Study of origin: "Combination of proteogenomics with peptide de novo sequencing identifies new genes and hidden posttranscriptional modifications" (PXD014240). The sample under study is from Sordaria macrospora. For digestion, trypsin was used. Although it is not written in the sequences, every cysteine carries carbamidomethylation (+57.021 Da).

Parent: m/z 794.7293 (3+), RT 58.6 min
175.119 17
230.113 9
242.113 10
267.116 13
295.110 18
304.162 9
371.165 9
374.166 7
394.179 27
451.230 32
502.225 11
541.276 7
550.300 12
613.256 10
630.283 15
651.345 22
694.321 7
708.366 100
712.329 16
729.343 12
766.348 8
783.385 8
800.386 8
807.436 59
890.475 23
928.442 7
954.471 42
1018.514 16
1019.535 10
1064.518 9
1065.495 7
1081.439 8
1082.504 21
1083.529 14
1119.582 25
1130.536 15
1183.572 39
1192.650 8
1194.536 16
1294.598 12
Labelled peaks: y1 (175.119); y2 (304.162); y3 (451.230); y4 (550.300); y5 (651.345); y6 (708.366); y7 (807.436); y8 (954.471); y10 (1183.572); b4 (374.166); b5 (502.225); b6 (630.283); b8 (800.386); b9 (928.442); y8-CH4SO (890.475); y9-H2O (1064.518); y9-NH3 (1065.495); y10-CH4SO (1119.582); y14-NH3^2 (783.385); b3-H2O (242.113); b6-NH3 (613.256); b7-NH3 (712.329); internal TQ (230.113); internal NQQ (371.165)
Assignment: STANQQVAQGTLTQM[+15.9949]VGTVFER [almost certain, 99%]
PTMs: oxidation on M15 | Precursor mass error: +0.6 ppm | Bond coverage: 14 of 21 | Source protein: SEC7 domain-containing protein (SMACR_09048, A0A8S8ZE57) | Order not fixed by the main ion series: S1-N4, V7-A8, G10-L12, T13-Q14